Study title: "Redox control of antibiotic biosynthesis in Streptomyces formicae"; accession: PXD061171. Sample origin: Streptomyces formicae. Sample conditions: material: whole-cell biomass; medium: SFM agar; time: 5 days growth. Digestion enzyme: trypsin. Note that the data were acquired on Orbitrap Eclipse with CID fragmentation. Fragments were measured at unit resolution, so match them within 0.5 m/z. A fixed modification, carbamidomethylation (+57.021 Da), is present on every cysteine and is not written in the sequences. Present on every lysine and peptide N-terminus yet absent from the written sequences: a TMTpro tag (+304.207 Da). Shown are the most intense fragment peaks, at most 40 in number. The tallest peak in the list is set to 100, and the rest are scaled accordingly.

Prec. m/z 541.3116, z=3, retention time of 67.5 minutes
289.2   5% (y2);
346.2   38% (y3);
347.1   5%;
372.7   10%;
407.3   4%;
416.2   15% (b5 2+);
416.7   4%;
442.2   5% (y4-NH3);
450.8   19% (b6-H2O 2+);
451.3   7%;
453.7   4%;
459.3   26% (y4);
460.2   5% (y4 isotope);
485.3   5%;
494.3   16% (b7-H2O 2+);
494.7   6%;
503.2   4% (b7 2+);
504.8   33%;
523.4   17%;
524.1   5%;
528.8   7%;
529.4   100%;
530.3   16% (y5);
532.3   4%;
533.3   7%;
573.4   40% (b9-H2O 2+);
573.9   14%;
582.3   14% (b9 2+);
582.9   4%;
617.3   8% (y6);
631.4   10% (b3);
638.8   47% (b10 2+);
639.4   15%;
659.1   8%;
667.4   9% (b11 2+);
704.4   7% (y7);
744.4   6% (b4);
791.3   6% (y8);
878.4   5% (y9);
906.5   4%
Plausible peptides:
1. IVNLSSSSALGNR: 0.99
PTMs: only the fixed ones | Chemical formula: C62[13C]7H121N19[15N]2O23 | Calculated monoisotopic mass: 1620.9120 Da | Error: +0.6 ppm | Backbone bonds with an ion: 9 of 12 | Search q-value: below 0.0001 | Species: Streptomyces formicae | Observed mass: 1620.913 Da